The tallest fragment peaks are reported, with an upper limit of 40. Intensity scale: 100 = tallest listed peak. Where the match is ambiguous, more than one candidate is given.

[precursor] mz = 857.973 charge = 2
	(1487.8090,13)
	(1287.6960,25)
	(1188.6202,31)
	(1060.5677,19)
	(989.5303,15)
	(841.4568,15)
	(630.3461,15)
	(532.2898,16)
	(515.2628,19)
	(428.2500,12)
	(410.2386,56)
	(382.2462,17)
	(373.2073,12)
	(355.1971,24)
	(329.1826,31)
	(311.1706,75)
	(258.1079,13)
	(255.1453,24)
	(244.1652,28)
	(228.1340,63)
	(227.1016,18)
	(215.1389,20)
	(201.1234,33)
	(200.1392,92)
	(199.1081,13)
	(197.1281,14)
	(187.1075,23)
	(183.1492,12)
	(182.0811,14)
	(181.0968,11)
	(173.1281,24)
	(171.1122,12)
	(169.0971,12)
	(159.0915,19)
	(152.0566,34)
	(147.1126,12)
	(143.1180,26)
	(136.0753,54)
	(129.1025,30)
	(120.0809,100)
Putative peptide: (+57.02)-GLTVVQAFQELVEPK, probability 0.65; or none of these, probability 0.35
Observed mass: 1713.931 Da
Interpreted peaks: imm. F (120.0809) | a2 (200.1392) | b3-H2O (311.1706) | b2 (228.1340) | b4-H2O (410.2386) | internal TV (201.1234) | y10 (1188.6202) | b3 (329.1826) | y1-H2O (129.1025) | y2 (244.1652) | y11 (1287.6960) | internal TV-CO (173.1281) | y3-H2O (355.1971) | internal LT (215.1389) | y9 (1060.5677) | internal EP (227.1016) | y8 (989.5303) | internal LT-H2O (197.1281) | internal EP-CO (199.1081) | internal QE (258.1079) | y13 (1487.8090) | b4 (428.2500) | y1 (147.1126) | y3 (373.2073)

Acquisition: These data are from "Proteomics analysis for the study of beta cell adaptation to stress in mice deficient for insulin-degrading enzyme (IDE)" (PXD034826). Sampled organism(s): Mus musculus. Conditions of this sample: strain: NOD; material: pancreatic islets. Digestion: trypsin. Spectra from timsTOF. The peak lists were processed by MaxQuant, which moves fragments of known charge to their 1+ m/z.